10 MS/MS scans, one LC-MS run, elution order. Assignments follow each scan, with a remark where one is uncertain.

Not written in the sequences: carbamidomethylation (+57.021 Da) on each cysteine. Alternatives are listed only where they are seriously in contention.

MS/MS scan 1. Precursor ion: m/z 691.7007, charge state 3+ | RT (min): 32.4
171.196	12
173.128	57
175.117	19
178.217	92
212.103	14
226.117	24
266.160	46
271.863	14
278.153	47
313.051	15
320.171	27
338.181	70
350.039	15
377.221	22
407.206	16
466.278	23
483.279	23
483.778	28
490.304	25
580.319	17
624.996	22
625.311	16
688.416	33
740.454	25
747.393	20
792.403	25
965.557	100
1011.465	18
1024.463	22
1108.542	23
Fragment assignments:
a2	173.13
internal-NP	212.10
internal-PQ	226.12
internal-HK	266.16
y2	278.15
b3-H2O	320.17
b3	338.18
y3	377.22
b4	466.28
y8^2	483.28
y8^2 isotope	483.78
y4	490.30
b5	580.32
y16^3	625.00
internal-PQHLLV	688.42
y6	740.45
y13^2	747.39
b14^2	792.40
y8	965.56
b10	1108.54
Assignment: SIHKNPNTSEPQHLLVMK
Chance of being right: 0.90

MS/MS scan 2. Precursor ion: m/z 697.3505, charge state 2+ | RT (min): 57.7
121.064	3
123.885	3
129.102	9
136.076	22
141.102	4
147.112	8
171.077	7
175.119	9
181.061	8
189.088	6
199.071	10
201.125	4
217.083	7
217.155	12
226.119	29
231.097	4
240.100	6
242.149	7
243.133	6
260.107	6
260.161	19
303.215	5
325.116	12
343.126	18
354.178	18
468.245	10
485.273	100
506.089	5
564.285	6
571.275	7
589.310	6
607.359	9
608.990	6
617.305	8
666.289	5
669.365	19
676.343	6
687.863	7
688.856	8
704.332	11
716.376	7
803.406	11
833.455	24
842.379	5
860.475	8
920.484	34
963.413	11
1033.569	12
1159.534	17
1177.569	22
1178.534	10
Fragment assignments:
a2	189.09
b2-H2O	199.07
b2	217.08
y2	217.16
b4-H2O	343.13
y12^2	589.31
y6	607.36
internal-PEHGPV	617.31
y8	833.46
y9	920.48
b10-H2O	963.41
y10	1033.57
b12-H2O	1159.53
Assignment: ESGSLSPEHGPVVV
Chance of being right: 0.90

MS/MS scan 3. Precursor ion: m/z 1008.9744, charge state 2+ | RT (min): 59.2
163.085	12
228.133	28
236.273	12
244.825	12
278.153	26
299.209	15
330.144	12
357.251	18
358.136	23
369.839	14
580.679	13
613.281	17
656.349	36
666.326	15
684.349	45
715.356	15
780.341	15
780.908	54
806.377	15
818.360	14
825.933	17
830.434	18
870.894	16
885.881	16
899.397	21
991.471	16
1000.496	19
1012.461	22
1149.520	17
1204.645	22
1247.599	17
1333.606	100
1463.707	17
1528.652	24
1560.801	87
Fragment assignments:
b3	228.13
y2	278.15
a7	656.35
b7-H2O	666.33
b7	684.35
y8	1012.46
y9	1149.52
b12	1247.60
y11	1333.61
b14	1463.71
Assignment: GIGVYGHPSHLESEFEMK
Chance of being right: 0.90

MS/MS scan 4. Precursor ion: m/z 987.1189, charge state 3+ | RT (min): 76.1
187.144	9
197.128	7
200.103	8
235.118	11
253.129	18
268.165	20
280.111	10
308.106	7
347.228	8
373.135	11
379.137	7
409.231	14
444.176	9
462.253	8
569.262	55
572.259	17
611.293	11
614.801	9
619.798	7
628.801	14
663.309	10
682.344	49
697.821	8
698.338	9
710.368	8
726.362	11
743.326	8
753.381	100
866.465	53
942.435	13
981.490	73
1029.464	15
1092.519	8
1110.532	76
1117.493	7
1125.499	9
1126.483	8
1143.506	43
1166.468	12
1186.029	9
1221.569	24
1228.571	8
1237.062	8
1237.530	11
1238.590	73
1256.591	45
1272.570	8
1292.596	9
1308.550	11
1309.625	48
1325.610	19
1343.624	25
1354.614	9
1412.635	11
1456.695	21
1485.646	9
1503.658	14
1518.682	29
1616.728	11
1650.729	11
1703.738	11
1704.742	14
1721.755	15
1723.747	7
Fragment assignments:
a2	187.14
b2-H2O	197.13
internal-AQ	200.10
y2-H2O	235.12
y2	253.13
b3-H2O	268.17
internal-CF-CO	280.11
internal-CF	308.11
internal-QED	373.14
y3	409.23
y4	569.26
b11^2	572.26
y10-NH3^2	611.29
y10^2	619.80
b12^2	628.80
b13-H2O^2	663.31
y5	682.34
b7	726.36
b14-H2O^2	743.33
y6	753.38
y7	866.47
b9	942.44
y8	981.49
b10	1029.46
y9-H2O	1092.52
y9	1110.53
y19^2	1117.49
b11-H2O	1125.50
b11-NH3	1126.48
b11	1143.51
y20^2	1186.03
y10-NH3	1221.57
y10	1238.59
b12	1256.59
y11-NH3	1292.60
y11	1309.63
b13-H2O	1325.61
b13	1343.62
y12	1456.70
b14-H2O	1485.65
b14	1503.66
y13	1616.73
b15	1650.73
y14	1703.74
b16-NH3	1704.74
b16	1721.76
Assignment: LTAMATHSESNLSCFAQEDIAICRPH
Chance of being right: 0.99

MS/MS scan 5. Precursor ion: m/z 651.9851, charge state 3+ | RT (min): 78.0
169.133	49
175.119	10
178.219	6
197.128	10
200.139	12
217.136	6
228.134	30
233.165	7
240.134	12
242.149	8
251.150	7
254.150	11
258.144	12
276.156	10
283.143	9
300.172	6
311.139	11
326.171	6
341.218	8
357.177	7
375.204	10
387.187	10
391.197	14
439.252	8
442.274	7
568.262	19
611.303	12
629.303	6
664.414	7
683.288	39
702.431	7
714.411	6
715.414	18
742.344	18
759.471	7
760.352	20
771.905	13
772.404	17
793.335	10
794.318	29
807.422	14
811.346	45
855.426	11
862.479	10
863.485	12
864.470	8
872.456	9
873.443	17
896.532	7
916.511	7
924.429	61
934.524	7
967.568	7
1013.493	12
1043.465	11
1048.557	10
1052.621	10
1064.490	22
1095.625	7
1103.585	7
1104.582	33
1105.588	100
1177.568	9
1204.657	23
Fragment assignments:
b2-H2O	240.13
b2	258.14
y2	276.16
b3	387.19
y4	568.26
b5-H2O	611.30
y5	683.29
b6-H2O	742.34
b6	760.35
y6-H2O	794.32
b7-H2O	855.43
b7	873.44
y8-NH3	1064.49
y9-NH3	1177.57
Assignment: EKEELMLRLQ(+0.98)DYEEK
Chance of being right: 0.80
Other possibilities: EKEELMLRLQDYEEK at M+1 (confidence 0.10)

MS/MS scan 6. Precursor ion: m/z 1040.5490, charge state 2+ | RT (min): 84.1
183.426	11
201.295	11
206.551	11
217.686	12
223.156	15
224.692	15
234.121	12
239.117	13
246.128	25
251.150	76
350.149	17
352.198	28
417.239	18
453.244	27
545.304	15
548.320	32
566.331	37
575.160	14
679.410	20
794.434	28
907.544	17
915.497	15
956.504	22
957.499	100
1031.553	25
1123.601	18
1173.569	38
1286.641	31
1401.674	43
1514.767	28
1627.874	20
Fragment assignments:
a2	223.16
b2	251.15
b3	352.20
y4	417.24
b4	453.24
y5	545.30
b5-H2O	548.32
b5	566.33
b6	679.41
b7	794.43
y9	957.50
precursor-H2O^2	1031.55
b10	1123.60
y11	1173.57
y12	1286.64
y13	1401.67
y14	1514.77
y15	1627.87
Assignment: LHTTLLDITDPQ(+0.98)SVQQAAK
Chance of being right: 0.85
Other possibilities: LHTTLLDITDPQSVQ(+0.98)QAAK (confidence 0.05)

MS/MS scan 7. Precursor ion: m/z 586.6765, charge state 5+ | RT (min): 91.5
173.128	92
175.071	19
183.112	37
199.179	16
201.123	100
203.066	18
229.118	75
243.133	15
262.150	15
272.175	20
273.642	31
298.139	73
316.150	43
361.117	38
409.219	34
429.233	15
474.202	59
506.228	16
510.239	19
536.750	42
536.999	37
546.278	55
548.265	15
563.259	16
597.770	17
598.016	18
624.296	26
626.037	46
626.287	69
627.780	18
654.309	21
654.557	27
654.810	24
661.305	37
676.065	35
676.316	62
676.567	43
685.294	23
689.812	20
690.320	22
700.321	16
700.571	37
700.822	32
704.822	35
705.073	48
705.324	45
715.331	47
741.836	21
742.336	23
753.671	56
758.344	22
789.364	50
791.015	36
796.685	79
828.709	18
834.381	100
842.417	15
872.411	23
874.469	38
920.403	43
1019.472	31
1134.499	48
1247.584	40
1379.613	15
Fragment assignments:
internal-DS-CO	175.07
a2	201.12
internal-DS	203.07
b2	229.12
internal-LE	243.13
y2	262.15
y4^2	273.64
b3-H2O	298.14
b3	316.15
y3	409.22
b4	429.23
internal-DVMQ	474.20
y8^2	510.24
y4	546.28
y10^2	624.30
y5	661.31
y11^2	689.81
y11^2 isotope	690.32
y18^3	753.67
y12^2	758.34
y6	789.36
y19^3	796.69
y20^3	834.38
y7	920.40
y8	1019.47
y9	1134.50
y10	1247.58
Assignment: IDSLLENDR(+0.98)QQTHMLDVMQDHFSR
Chance of being right: 0.60
Other possibilities: IDSLLEN(+0.98)DRQQTHMLDVMQDHFSR (confidence 0.25)

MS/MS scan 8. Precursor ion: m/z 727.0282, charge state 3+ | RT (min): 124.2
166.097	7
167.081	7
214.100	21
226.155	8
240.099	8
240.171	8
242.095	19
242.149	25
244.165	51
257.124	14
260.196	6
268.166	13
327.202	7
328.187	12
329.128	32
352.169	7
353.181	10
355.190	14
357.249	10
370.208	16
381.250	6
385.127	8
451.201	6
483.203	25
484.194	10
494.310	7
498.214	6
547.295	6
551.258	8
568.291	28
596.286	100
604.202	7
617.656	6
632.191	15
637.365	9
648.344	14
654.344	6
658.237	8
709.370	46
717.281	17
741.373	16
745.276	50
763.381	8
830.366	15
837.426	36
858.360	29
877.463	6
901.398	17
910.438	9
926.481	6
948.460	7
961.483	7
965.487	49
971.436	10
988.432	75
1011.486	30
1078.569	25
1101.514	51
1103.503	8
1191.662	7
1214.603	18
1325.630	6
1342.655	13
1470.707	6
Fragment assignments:
internal-S(-18.01)P	167.08
y2-H2O	226.16
b2-H2O	242.10
internal-IQ	242.15
y2	244.17
internal-QQ	257.12
internal-PGI	268.17
b3	329.13
y3	357.25
internal-IQQ	370.21
internal-PGII	381.25
internal-SCH	385.13
y7^2	451.20
b5	483.20
y4	494.31
internal-SCHL	498.21
y9^2	551.26
a6	568.29
b6	596.29
y16^3	617.66
internal-PGIIQQ	637.37
y5	654.34
b7	709.37
y6	741.37
b8	837.43
y15^2	877.46
y7	901.40
b9-NH3	948.46
b9	965.49
y8	988.43
b10	1078.57
y9	1101.51
b11	1191.66
y10	1214.60
y11-NH3	1325.63
y11	1342.66
y12	1470.71
Assignment: QMS(-18.01)PGIIQQLLSCSCHLPK
Chance of being right: 0.80

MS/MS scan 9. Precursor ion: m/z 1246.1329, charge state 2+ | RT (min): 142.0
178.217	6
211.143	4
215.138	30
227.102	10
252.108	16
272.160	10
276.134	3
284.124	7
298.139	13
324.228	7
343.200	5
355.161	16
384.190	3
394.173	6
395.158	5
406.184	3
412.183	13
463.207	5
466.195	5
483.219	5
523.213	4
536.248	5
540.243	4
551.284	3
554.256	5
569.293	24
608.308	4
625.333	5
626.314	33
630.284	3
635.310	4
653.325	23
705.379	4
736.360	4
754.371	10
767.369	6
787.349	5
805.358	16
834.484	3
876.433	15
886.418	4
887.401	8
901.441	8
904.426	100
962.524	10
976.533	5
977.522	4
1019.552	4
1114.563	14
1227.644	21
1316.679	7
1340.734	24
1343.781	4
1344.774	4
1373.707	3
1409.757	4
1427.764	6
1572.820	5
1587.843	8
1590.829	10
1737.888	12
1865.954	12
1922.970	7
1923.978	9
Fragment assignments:
internal-PL	211.14
y2	215.14
internal-PE	227.10
b2	252.11
y3	272.16
internal-FQ	276.13
internal-GPE	284.12
internal-PEA	298.14
internal-PLL	324.23
y4	343.20
internal-GPEA	355.16
b4	406.18
internal-QGPE	412.18
b5	463.21
internal-PGGPSS	483.22
y6-H2O	551.28
y6	569.29
y7-H2O	608.31
y7	626.31
b15-H2O^2	705.38
y8-H2O	736.36
y8	754.37
b9-H2O	787.35
b9	805.36
a10	876.43
b10-H2O	886.42
b10-NH3	887.40
y9	901.44
b10	904.43
b12	1114.56
b13	1227.64
b14	1340.73
b15-H2O	1409.76
b15	1427.76
b16-H2O	1572.82
y15	1587.84
b16	1590.83
b17	1737.89
b18	1865.95
b19	1922.97
b19 isotope	1923.98
Assignment: HNPGGPSSAVPLLLSYFQGPEAGPV
Chance of being right: 0.99

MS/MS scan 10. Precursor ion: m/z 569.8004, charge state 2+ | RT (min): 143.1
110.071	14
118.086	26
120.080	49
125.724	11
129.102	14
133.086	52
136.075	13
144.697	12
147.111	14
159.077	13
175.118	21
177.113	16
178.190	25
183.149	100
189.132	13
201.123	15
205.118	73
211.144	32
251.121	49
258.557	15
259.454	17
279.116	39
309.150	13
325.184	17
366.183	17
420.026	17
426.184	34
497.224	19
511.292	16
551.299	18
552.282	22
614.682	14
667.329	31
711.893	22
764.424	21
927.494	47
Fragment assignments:
y1	118.09
immonium F	120.08
y2	205.12
a2	251.12
b2	279.12
internal-GPVA	325.18
internal-FFA	366.18
b3	426.18
b4	497.22
y6-H2O	511.29
b6	667.33
Assignment: MFFALGPVASV
Chance of being right: 0.99

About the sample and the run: Sample from Homo sapiens. The sample: material: retinal pigment epithelium, organelle-enriched fraction; clinical group: early AMD (Minnesota Grading System stage 2). Peptides were produced with trypsin as the protease. Recorded on Orbitrap Fusion Lumos.